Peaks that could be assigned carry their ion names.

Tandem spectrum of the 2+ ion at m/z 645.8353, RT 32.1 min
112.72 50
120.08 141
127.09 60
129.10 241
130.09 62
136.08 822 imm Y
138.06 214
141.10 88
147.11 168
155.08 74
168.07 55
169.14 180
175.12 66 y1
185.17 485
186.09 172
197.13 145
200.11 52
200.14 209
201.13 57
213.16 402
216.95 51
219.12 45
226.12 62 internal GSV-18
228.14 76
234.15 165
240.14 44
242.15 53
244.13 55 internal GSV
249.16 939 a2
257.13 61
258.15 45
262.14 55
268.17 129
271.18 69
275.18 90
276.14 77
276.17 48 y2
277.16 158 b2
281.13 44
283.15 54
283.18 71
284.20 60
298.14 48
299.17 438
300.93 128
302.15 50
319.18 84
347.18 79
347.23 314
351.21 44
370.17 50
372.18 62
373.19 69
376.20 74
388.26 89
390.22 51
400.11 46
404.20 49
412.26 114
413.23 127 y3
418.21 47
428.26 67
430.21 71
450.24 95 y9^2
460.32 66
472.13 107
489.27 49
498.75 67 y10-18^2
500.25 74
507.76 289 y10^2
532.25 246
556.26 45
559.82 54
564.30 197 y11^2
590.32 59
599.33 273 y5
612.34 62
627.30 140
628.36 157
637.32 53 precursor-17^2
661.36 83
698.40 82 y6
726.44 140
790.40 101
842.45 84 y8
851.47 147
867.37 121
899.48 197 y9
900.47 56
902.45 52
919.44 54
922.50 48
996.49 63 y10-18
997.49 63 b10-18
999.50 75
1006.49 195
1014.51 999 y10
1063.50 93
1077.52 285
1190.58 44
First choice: YLN(+0.98)GGSVSVHTR [near certain]
Modified residues: deamidation on N3 | Precursor mass error: +15.2 ppm | Intensity explained: 36% | Cleavages seen: 9 of 11 | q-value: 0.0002 | Residues whose order the peaks leave open: G5-S6, S8-V9

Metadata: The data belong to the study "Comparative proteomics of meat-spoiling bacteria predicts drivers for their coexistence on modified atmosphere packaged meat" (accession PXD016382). Experimental condition: material: bacterial cells; medium: meat simulation medium; time: exponential growth phase. enzyme=trypsin. The mass spectrometer used was Q Exactive HF-X, with HCD as the fragmentation method.